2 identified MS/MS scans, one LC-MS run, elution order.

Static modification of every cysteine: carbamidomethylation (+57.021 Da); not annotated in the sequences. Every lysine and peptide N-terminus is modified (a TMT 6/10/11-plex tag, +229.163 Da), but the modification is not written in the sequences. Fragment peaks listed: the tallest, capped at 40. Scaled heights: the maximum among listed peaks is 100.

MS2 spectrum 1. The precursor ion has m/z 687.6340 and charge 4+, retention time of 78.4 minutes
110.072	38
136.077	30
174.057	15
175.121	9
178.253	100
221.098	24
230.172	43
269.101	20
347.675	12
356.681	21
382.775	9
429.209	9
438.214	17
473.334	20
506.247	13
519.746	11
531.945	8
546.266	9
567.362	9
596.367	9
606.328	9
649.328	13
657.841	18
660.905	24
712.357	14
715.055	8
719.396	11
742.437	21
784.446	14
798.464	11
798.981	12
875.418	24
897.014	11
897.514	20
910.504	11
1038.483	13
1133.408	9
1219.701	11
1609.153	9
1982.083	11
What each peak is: 110.07 immonium H | 136.08 immonium Y | 230.17 whole tag | 347.68 b4-H2O 2+ | 356.68 b4 2+ | 429.21 b5-H2O 2+ | 438.21 b5 2+ | 473.33 y2 | 519.75 b6 2+ | 660.91 y9 2+ | 712.36 b4 | 742.44 y10 2+ | 798.98 y11 2+ | 875.42 b5 | 1038.48 b6
Proposed peptide: DHETYYIIYTSGSTGKPK
Confidence: 0.90
Matched intensity: 44%; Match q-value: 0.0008; Protein match: D-alanine--D-alanyl carrier protein ligase (dltA, B8FZF0); Measured neutral mass: 2746.507 Da

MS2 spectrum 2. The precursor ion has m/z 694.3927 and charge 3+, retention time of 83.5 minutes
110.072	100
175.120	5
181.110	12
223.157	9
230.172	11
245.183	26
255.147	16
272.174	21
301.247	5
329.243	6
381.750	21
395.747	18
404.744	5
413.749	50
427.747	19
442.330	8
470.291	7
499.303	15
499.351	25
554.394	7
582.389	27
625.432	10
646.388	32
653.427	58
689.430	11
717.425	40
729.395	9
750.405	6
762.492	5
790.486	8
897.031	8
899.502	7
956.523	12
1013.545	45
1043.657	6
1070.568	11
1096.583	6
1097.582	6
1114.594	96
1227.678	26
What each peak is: 110.07 immonium H | 175.12 y1 | 230.17 whole tag | 255.15 y2-NH3 | 272.17 y2 | 301.25 a1 | 329.24 b1 | 427.75 b6 2+ | 442.33 b2 | 499.30 y4 | 499.35 b3 | 582.39 b4-CH4SO | 646.39 b4 | 653.43 b5-CH4SO | 689.43 a5 | 717.43 b5 | 729.40 y6 | 790.49 b6-CH4SO | 899.50 y8 | 956.52 y9 | 1013.55 y10 | 1096.58 y11-H2O | 1097.58 y11-H2O iso1 | 1114.59 y11 | 1227.68 y12
Proposed peptide: VLGM(+15.99)AHITGGGLTENIPR
Confidence: 0.99
Matched intensity: 75%; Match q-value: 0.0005; Protein match: Phosphoribosylformylglycinamidine cyclo-ligase (purM, B8FP03); Measured neutral mass: 2080.156 Da

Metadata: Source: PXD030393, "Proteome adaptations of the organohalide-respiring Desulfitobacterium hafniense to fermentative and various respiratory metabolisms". In terms of species, the sample is from Desulfitobacterium hafniense DCB-2. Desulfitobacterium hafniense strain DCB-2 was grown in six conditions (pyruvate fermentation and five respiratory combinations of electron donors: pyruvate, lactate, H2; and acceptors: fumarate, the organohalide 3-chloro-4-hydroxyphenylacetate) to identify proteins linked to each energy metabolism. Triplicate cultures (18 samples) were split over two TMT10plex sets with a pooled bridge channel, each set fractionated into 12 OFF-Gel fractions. Conditions of this sample: strain: DCB-2; material: cells; extract: OFF-Gel peptide fraction; fraction: 09. Proteolysis: trypsin. Mass spectrometer Orbitrap Fusion Lumos, fragmentation HCD.